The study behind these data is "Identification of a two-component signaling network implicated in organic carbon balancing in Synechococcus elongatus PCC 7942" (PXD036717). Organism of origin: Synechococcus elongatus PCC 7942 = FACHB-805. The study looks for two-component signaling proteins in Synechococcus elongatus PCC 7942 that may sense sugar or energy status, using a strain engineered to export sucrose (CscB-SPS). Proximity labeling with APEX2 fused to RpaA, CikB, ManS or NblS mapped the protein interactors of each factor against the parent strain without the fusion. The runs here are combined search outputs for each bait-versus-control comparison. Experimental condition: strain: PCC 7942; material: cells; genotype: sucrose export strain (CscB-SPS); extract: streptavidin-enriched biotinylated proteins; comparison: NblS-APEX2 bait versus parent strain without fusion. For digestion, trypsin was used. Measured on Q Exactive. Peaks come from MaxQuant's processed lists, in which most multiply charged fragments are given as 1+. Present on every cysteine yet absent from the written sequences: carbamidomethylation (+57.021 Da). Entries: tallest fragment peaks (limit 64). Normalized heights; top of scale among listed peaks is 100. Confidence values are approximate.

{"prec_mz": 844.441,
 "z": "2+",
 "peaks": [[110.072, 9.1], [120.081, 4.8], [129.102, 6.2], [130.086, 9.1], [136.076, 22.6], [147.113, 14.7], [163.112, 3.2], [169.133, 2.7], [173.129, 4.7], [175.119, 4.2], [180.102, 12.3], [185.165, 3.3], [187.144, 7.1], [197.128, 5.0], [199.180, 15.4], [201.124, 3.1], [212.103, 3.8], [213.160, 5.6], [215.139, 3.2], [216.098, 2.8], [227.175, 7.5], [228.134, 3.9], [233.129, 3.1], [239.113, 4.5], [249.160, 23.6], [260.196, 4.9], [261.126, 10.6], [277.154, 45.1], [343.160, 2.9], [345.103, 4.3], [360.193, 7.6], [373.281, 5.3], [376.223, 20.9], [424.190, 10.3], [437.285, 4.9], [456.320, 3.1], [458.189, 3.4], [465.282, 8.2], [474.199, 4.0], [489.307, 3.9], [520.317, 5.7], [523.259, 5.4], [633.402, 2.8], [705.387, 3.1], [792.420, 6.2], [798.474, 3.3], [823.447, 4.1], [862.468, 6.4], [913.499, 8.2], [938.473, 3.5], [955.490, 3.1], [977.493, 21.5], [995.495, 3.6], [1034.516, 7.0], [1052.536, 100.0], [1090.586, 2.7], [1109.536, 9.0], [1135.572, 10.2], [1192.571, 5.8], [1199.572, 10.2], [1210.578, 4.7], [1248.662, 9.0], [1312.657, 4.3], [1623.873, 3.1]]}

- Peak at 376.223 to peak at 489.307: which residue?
  The interval measures 113.084 and matches leucine or isoleucine (L/I), residue mass 113.084.

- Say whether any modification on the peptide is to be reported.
  Yes. To be listed: oxidation on M5.

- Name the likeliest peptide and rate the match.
  YLVLM[Oxidation]PYSSGVSLSR
Confidence: almost certain

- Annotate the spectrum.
  175.119 -> y1 +R; 705.387 -> y7; 792.420 -> y8 +S; 955.490 -> y9 +Y; 1052.536 -> y10 +P; 1199.572 -> y11 +M[Oxidation]; 1312.657 -> y12 +L; 277.154 -> b2 +YL; 376.223 -> b3 +V; 489.307 -> b4 +L; 1034.516 -> y10-H2O; 1135.572 -> y11-CH4SO; 1248.662 -> y12-CH4SO; 1109.536 -> b10-H2O; 249.160 -> a2; 173.129 -> int SL-CO; 185.165 -> int LV-CO; 201.124 -> int SL; 213.160 -> int LV; 261.126 -> int LM[Oxidation]; 360.193 -> int VLM[Oxidation]; 136.076 -> imm. Y